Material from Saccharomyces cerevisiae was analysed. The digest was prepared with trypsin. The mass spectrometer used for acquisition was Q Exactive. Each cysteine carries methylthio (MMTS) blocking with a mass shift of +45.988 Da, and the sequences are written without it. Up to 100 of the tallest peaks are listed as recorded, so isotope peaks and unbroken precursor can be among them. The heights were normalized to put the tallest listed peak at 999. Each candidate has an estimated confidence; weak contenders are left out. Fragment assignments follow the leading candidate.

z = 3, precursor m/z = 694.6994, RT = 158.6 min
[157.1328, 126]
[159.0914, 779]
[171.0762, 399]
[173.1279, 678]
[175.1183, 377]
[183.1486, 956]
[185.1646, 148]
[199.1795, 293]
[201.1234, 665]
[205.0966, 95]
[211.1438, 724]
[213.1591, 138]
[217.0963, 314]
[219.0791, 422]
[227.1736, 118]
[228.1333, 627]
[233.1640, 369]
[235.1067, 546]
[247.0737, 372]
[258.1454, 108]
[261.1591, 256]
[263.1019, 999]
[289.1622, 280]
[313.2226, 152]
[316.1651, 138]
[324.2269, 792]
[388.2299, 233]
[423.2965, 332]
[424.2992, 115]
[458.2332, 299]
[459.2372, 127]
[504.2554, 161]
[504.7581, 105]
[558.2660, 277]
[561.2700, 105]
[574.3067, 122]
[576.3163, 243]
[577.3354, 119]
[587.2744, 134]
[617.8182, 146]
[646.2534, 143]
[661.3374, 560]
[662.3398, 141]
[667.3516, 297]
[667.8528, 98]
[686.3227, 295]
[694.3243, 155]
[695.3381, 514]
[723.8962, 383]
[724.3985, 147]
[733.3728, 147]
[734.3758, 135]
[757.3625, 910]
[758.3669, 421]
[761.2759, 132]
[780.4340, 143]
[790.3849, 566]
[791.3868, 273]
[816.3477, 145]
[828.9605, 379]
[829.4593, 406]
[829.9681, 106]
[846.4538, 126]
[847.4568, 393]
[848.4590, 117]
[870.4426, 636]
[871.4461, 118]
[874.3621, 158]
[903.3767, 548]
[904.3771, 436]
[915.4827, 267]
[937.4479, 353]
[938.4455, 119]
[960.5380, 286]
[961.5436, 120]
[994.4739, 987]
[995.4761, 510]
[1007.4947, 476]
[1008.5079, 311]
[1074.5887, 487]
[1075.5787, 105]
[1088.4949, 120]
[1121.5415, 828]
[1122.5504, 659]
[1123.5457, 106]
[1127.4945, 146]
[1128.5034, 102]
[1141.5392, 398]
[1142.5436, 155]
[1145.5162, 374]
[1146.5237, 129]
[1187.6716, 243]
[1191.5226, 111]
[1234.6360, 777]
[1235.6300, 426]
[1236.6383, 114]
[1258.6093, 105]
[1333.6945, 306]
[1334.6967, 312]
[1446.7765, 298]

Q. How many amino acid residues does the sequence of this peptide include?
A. The peptide has 17 residues.

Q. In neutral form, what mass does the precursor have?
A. Computed: 2081.076 Da. Method: (m/z − 1.00728) × 3.

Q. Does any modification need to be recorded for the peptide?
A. Nope.

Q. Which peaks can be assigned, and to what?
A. 175.1183 is y1; 558.2660 is y4; 686.3227 is y5; 757.3625 is y6; 870.4426 is y7; 1007.4947 is y8; 504.2554 is y8++; 1121.5415 is y9; 561.2700 is y9++; 1234.6360 is y10; 617.8182 is y10++; 1333.6945 is y11; 667.3516 is y11++; 1446.7765 is y12; 723.8962 is y12++; 780.4340 is y13++; 828.9605 is y14++; 263.1019 is b2; 1075.5787 is b9; 235.1067 is a2; 324.2269 is int PIL; 423.2965 is int PILV; 424.2992 is int PILV isotope; 504.7581 is y8++ isotope; 667.8528 is y11++ isotope; 724.3985 is y12++ isotope; 758.3669 is y6 isotope; 829.4593 is y14++ isotope; 829.9681 is y14++ 2nd isotope; 871.4461 is y7 isotope; 1122.5504 is y9 isotope; 1123.5457 is y9 2nd isotope; 1235.6300 is y10 isotope; 1236.6383 is y10 2nd isotope; 1334.6967 is y11 isotope

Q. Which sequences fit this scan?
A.
  FDYPILVINHLAQGYYR (0.99)
Apparently also in the isolation window: FPAFIWQTWSNDEGPER, charge 3, m/z 693.99; its peaks: 316.1651 is b3; 458.2332 is y4; 576.3163 is b5; 587.2744 is y5; 816.3477 is y7; 903.3767 is y8